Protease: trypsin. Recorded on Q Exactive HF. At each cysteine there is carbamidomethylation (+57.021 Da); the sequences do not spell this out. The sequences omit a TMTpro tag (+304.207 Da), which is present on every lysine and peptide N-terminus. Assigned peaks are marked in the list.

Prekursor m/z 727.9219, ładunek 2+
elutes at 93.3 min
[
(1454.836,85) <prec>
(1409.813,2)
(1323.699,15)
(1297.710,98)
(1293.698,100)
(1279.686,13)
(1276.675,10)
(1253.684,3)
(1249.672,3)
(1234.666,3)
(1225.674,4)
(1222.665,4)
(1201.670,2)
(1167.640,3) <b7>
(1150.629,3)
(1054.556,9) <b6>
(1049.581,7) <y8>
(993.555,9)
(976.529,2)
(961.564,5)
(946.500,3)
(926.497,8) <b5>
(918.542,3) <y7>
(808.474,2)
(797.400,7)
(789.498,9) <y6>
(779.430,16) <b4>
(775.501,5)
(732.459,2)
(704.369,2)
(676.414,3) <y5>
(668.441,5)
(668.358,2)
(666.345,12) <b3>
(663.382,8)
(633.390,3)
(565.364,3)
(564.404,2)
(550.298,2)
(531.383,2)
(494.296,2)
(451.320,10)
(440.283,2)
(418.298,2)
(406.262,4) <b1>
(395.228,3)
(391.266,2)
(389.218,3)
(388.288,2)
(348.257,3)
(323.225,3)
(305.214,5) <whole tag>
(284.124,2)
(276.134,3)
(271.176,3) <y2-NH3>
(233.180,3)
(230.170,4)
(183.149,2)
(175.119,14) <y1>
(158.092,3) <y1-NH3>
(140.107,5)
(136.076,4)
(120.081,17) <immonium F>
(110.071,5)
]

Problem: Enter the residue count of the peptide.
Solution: Peptide length = 9 residues.

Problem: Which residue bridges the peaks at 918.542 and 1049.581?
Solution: With a residue mass of 131.040, methionine (M) matches the gap of 131.039.

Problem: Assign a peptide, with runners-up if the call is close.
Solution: TMEIFQLLR
Reliability: 0.99

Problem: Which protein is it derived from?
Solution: Mediator of RNA polymerase II transcription subunit 30 (Med30, A6HRF0), residues 48 to 56.